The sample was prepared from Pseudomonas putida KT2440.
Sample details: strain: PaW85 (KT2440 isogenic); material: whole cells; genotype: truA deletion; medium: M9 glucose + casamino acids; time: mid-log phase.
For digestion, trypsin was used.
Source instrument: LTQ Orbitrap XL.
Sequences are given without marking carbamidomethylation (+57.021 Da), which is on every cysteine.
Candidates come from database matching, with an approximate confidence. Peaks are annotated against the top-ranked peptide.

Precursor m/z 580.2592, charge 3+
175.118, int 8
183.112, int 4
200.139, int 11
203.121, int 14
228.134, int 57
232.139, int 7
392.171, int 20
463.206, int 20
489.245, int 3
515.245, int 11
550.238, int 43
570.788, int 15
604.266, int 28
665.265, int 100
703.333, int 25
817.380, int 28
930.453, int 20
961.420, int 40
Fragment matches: 175.118 y1, 232.139 y2, 392.171 y3, 463.206 y4, 550.238 y5, 665.265 y6, 961.420 b9, 203.121 a2
Possible sequences:
#1 MVTHFSSNGLDSACGR (confidence 99%)
Mods: only the fixed ones
Calculated mass: 1737.7563 Da
Explained intensity: 56%
Measured neutral mass: 1737.756 Da